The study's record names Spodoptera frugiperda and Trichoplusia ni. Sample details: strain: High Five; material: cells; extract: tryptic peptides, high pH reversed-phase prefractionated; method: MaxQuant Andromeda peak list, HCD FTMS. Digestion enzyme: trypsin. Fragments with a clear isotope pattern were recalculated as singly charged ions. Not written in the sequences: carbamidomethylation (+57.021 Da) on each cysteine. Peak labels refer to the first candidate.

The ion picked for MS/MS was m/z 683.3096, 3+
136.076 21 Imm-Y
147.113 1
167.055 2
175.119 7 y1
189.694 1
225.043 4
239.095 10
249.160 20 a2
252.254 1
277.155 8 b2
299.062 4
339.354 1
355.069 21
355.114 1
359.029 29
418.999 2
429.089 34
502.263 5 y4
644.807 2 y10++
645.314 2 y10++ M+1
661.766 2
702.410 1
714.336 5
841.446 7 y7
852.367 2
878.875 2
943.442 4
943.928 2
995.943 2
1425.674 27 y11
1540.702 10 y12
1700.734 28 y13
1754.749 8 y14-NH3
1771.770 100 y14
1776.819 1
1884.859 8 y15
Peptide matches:
#1 YLACDHCMRPLETPER, probability 99%
Theoretical neutral mass: 2046.9074 Da
Error: -0.2 ppm
Bonds covered: 9 of 15
Source protein: Protein-lysine N-trimethyltransferase SMYD5 (LOC113505835, A0A7E5WW07)
Location: 48-63
Observed mass: 2046.907 Da
Order taken from the database: C7-R9, P10-E12, T13-E15